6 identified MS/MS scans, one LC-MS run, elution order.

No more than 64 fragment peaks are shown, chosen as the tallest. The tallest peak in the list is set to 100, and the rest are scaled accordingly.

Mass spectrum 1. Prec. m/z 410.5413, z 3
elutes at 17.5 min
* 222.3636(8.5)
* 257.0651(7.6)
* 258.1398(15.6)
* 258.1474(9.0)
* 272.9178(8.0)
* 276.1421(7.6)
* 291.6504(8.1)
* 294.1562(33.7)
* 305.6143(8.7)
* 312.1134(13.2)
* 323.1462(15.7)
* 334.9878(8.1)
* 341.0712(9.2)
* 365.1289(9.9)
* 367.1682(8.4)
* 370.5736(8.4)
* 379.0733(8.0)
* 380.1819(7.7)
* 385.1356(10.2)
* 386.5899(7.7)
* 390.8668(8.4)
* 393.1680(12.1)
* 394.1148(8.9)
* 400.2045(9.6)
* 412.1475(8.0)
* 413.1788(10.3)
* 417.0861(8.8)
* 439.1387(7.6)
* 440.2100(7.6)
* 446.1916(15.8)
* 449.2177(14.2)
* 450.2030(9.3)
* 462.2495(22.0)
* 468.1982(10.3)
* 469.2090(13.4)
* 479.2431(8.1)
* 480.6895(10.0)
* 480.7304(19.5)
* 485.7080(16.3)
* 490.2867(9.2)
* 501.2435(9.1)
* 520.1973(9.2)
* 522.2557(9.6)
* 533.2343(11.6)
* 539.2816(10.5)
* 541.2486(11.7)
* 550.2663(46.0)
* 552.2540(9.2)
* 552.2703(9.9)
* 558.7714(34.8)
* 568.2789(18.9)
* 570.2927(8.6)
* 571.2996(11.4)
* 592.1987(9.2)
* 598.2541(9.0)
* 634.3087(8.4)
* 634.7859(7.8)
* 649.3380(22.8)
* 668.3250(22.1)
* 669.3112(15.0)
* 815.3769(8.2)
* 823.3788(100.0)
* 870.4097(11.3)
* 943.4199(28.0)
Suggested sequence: LGVHC[Propionamide]VTC[Propionamide]QK [very high]
Intensity explained: 36% | Cleavages seen: 6 of 9 | Order not shown by the fragments: G2-V3, C8-K10
Peak identities: y_2-NH3 258.1474, int. GVH 294.1562, y_3 449.2177, y_7 2+ 480.7304, y_4-NH3 533.2343, y_4 550.2663, y_9 2+ 558.7714, y_5 649.3380, y_6 823.3788, y_7-NH3 943.4199

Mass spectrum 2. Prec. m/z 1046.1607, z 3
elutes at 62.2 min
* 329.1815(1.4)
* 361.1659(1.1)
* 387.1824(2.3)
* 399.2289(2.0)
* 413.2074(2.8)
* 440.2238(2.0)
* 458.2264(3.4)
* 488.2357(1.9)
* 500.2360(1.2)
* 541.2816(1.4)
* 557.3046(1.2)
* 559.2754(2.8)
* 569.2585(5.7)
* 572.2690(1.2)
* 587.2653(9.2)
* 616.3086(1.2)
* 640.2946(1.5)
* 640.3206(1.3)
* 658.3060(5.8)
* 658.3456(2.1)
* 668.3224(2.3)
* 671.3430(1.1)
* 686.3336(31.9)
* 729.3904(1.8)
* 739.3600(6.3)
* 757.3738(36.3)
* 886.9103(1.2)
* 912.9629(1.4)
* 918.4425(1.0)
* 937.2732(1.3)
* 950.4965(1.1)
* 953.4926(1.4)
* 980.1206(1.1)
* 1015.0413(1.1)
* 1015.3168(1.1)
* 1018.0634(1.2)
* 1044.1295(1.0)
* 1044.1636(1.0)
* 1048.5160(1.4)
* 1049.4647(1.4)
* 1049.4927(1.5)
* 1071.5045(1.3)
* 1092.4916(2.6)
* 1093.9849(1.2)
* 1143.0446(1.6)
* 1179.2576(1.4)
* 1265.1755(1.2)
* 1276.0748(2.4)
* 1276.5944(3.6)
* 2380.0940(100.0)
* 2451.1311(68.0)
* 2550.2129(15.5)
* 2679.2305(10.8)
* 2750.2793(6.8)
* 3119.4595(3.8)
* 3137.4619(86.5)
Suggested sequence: VSAEAEVAPVSPEVTQEVVEEHC[Propionamide]ASPEDK [high]
Intensity explained: 68% | Cleavages seen: 7 of 28 | Order not shown by the fragments: V1-E4, P9-V10, S11-S25, P26-K29
Peak identities: int. VTQ 329.1815, b_4 387.1824, b_5 458.2264, y_4 488.2357, a_6 559.2754, b_6-H2O 569.2585, b_6 587.2653, b_7-H2O 668.3224, b_7 686.3336, b_8-H2O 739.3600, b_8 757.3738, b_10 953.4926, y_19 2+ 1092.4916, y_21 2380.0940, y_22 2451.1311, y_23 2550.2129, y_24 2679.2305, y_25 2750.2793

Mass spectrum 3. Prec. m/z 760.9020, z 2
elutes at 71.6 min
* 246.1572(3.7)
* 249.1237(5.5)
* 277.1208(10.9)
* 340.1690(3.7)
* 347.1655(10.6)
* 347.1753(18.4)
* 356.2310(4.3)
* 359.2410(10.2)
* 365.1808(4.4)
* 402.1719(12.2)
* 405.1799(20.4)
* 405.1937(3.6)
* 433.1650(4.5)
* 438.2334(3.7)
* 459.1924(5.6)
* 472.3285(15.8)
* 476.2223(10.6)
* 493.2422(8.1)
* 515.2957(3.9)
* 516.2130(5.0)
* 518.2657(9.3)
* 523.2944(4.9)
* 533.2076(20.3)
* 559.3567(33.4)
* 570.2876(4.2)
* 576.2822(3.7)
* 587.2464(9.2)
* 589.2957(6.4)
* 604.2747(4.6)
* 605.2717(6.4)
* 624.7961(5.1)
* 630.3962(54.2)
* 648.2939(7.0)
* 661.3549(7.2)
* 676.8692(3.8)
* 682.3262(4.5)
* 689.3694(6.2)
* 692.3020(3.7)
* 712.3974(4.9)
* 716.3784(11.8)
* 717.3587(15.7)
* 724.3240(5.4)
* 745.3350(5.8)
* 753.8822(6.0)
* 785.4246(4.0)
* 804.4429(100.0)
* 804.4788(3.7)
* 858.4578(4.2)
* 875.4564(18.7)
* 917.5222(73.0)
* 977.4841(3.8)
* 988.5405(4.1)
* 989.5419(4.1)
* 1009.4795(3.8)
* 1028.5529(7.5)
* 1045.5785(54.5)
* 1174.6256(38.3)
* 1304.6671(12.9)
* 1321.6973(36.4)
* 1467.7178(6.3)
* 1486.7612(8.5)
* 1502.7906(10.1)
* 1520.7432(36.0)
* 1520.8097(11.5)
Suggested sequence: AQFEQLC[Propionamide]ASLLAR [very high]
Intensity explained: 68% | Cleavages seen: 10 of 12 | Order not shown by the fragments: A1-Q2, A12-R13
Peak identities: y_2 246.1572, int. FE-CO 249.1237, int. FE 277.1208, b_3 347.1753, y_3 359.2410, int. QFE 405.1799, b_4-NH3 459.1924, y_4 472.3285, b_4 476.2223, int. FEQL 518.2657, y_9 2+ 523.2944, y_5 559.3567, a_5 576.2822, b_5-NH3 587.2464, b_5 604.2747, y_6 630.3962, y_11 2+ 661.3549, y_12-H2O 2+ 716.3784, b_6 717.3587, y_7 804.4429, y_8 917.5222, y_9-NH3 1028.5529, y_9 1045.5785, y_10 1174.6256, y_11-NH3 1304.6671, y_11 1321.6973

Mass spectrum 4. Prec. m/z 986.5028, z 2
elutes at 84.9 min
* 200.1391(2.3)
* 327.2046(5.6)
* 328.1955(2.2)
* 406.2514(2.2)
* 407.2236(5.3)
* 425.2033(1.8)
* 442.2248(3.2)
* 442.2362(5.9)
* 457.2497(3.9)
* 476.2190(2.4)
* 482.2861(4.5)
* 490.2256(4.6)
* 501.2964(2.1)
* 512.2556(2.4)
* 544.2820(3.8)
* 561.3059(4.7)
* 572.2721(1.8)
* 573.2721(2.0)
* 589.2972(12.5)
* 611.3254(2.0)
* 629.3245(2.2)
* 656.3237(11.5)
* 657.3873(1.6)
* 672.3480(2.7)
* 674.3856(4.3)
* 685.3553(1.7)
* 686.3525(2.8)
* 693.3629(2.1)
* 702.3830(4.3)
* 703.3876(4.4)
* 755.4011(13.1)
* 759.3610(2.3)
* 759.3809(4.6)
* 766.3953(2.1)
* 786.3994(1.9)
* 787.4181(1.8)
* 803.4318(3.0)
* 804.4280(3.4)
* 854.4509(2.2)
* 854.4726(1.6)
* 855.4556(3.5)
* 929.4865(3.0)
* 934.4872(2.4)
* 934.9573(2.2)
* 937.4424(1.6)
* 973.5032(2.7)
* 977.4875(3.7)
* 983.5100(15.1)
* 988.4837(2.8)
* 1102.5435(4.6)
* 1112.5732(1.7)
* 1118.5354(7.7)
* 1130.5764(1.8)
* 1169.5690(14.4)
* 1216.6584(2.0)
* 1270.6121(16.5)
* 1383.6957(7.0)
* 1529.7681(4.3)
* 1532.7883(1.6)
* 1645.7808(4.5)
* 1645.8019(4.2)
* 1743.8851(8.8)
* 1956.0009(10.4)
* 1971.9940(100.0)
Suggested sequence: NLVDFLTGEEVVC[Propionamide]HVAR [very high]
Intensity explained: 68% | Cleavages seen: 12 of 16 | Order not shown by the fragments: L2-V3, H14-R17
Peak identities: a_2 200.1391, b_3 327.2046, y_3-NH3 328.1955, b_4-NH3 425.2033, b_4 442.2248, y_4 482.2861, a_5 561.3059, b_5-NH3 572.2721, b_5 589.2972, y_5 656.3237, a_6 674.3856, b_6-NH3 685.3553, b_6 702.3830, y_6 755.4011, b_7-NH3 786.3994, b_7 803.4318, y_7 854.4726, y_16 2+ 929.4865, precursor-H2O 2+ 977.4875, y_8 983.5100, y_9 1112.5732, b_10 1118.5354, y_10 1169.5690, y_11 1270.6121, y_12 1383.6957, y_14 1645.8019, precursor 1971.9940

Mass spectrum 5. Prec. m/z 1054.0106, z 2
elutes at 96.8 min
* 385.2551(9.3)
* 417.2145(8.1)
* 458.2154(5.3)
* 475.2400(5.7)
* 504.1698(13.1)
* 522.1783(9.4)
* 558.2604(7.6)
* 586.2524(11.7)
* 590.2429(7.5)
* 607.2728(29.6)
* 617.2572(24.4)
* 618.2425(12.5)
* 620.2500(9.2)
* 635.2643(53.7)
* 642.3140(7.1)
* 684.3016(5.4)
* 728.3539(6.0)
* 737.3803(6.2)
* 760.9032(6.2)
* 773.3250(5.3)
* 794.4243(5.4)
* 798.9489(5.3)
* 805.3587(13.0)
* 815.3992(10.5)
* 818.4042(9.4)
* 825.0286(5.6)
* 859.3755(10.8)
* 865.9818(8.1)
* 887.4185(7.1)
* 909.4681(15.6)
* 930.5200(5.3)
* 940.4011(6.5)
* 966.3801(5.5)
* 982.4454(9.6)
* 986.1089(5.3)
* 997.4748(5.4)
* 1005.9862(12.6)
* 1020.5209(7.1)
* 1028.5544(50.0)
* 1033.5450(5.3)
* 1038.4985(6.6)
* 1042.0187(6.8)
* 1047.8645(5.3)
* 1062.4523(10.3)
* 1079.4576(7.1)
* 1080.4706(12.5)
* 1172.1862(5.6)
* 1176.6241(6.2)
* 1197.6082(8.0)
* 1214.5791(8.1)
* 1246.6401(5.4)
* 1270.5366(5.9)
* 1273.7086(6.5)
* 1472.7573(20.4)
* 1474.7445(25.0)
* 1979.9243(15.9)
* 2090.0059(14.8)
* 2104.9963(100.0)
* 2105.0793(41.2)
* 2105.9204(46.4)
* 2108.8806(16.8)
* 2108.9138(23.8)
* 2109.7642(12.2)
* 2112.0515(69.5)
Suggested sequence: EYDNLPEAFPITLEWGGR [high]
Intensity explained: 25% | Cleavages seen: 6 of 17 | Order not shown by the fragments: E1-N4, P6-E7, A8-F9, P10-I11, T12-E14, W15-R18
Peak identities: y_4-NH3 458.2154, y_4 475.2400, b_4-H2O 504.1698, b_4 522.1783, b_5-H2O 617.2572, b_5-NH3 618.2425, b_5 635.2643, y_13-NH3 2+ 728.3539, y_7 818.4042, y_9 1028.5544, b_9-NH3 1062.4523, b_9 1079.4576, y_11 1246.6401, y_13 1472.7573

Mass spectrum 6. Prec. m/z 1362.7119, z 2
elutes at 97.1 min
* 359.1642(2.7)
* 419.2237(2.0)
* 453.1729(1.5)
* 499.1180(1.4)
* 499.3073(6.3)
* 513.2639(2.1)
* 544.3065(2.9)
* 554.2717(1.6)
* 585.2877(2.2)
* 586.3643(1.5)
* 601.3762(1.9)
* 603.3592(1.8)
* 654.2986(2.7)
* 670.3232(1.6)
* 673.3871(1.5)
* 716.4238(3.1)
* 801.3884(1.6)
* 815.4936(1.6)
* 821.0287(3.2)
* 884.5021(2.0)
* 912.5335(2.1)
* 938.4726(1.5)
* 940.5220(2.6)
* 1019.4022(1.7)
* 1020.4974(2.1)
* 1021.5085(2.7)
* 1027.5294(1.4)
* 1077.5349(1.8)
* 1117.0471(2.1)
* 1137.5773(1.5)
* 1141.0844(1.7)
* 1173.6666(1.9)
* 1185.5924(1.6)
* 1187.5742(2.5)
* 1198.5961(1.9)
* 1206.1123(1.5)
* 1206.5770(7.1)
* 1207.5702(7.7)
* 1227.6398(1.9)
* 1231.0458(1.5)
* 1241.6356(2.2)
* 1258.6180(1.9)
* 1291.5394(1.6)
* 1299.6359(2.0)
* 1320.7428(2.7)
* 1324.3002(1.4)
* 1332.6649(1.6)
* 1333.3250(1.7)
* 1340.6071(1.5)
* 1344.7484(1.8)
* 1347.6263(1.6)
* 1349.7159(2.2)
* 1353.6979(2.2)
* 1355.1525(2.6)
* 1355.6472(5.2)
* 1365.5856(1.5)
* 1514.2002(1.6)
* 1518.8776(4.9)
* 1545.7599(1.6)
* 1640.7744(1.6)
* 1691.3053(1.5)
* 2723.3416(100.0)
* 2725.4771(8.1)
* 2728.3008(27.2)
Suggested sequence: AIVFEIM[Oxidation]EAGEPTGPILGAEALPGGLR [high]
Intensity explained: 14% | Cleavages seen: 7 of 26 | Order not shown by the fragments: A1-I6, M7-A9, P12-T13, G14-L17, G18-L22, P23-R27
Peak identities: y_5 499.3073, b_6 673.3871, y_10 940.5220, b_9 1020.4974, b_10 1077.5349, b_11 1206.5770, b_11 isotope 1207.5702, y_14 1320.7428, precursor-H2O 2+ 1353.6979, y_16 1518.8776

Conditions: The biological material was derived from Homo sapiens. The sample: material: cerebral cortex; clinical group: chronic traumatic encephalopathy; extract: sarkosyl-insoluble fraction. Proteolysis was carried out with trypsin. Instrument: timsTOF Pro.